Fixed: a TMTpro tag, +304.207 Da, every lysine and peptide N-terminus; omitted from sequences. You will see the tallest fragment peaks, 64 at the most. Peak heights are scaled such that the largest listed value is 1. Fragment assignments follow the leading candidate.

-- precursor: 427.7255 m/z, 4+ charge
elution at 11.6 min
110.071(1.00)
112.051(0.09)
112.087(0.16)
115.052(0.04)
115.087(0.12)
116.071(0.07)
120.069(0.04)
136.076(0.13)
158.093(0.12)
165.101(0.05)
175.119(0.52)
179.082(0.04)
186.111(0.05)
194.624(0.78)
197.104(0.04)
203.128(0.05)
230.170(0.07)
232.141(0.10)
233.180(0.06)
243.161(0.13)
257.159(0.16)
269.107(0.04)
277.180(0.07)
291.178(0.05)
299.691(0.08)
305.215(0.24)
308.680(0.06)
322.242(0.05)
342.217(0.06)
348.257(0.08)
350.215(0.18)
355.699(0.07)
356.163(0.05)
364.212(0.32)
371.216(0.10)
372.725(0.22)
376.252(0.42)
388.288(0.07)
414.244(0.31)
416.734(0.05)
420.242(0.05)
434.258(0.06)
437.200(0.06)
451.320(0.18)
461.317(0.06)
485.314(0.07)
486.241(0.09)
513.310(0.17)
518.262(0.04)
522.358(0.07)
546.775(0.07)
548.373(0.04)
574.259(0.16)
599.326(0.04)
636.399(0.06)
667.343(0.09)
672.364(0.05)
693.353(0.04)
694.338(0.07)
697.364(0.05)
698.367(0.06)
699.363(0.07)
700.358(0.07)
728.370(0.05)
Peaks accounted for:
| m/z | ion |
|---|---|
| 175.12 | y1 |
| 194.62 | y3^2 |
| 308.68 | y5^2 |
| 434.26 | b1 |
| 416.73 | b5^2 |
| 546.78 | b7^2 |
| 158.09 | y1-NH3 |
| 371.22 | y3-NH3 |
| 186.11 | y3-NH3^2 |
| 486.24 | y4-NH3 |
| 599.33 | y5-NH3 |
| 728.37 | y6-NH3 |
| 112.09 | R-NH3 immonium |
| 305.22 | tag ion |
Rank 1: ERANGMELDGRR
Confidence: 0.90
Modifications: only the fixed ones
Elemental formula: C62[13C]7H119N23[15N]2O23S
Calculated mass: 1706.8807 Da
Mass error: -4.6 ppm
Matched intensity: 30%
Cleavages seen: 5 of 11
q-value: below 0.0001

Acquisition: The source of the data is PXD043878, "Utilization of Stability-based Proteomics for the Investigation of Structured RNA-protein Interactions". In terms of species, the sample is from Homo sapiens. Experimental condition: strain: LNCaP; material: nuclear lysate. Digest: trypsin. Setup: Orbitrap Exploris 480, HCD.